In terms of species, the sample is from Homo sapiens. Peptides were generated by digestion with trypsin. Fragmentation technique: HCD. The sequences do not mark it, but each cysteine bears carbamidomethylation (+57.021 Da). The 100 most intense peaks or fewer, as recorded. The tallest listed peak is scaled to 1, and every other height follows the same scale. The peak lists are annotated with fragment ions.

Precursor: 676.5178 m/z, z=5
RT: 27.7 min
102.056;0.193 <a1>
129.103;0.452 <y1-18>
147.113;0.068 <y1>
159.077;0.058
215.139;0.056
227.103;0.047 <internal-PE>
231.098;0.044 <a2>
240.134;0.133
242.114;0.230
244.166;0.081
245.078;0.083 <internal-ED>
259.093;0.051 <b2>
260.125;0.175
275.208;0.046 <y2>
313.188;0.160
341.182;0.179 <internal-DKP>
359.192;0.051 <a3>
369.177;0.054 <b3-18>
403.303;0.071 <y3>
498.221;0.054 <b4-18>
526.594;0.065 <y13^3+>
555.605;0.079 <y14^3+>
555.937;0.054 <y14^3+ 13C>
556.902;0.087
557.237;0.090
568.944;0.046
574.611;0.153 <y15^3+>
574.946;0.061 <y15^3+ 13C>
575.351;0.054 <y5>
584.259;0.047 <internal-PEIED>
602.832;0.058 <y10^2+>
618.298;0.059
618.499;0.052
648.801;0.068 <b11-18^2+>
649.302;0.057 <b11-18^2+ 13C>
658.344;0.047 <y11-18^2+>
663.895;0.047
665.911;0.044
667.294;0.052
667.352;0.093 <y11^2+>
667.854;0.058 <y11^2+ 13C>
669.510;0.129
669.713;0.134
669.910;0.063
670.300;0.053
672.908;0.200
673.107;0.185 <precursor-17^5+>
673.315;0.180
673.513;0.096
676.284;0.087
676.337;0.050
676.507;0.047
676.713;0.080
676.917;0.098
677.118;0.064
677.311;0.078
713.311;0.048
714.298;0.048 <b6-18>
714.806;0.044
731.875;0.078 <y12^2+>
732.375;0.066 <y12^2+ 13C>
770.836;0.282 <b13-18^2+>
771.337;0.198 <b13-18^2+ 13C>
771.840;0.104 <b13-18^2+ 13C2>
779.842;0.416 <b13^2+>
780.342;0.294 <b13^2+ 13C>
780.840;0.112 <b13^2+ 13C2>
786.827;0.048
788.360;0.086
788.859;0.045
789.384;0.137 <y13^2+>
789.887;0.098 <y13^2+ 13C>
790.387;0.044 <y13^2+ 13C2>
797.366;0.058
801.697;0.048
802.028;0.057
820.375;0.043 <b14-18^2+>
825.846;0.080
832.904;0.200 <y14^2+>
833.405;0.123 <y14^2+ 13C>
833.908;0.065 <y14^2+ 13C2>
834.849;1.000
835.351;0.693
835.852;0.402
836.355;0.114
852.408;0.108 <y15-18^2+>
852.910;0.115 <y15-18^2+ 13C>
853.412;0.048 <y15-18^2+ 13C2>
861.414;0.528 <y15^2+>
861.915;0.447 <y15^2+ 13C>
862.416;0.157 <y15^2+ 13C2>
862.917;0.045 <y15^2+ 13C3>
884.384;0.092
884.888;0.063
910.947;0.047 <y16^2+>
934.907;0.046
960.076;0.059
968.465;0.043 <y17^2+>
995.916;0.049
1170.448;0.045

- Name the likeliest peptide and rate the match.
  EEKESEDKPEIEDVGSDEEEEKKDGDKKK (prob. 0.99)

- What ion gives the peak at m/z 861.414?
  The ion y15^2+ accounts for m/z 861.414: the last 15 residues (GSDEEEEKKDGDKKK), charge 2+.

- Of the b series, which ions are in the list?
  b2 and b13.

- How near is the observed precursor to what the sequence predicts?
  Error in ppm: +1.3 (calculated m/z 676.5169).

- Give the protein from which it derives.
  Heat shock protein HSP 90-alpha (HSP90AA1, P07900), residues 248 to 276.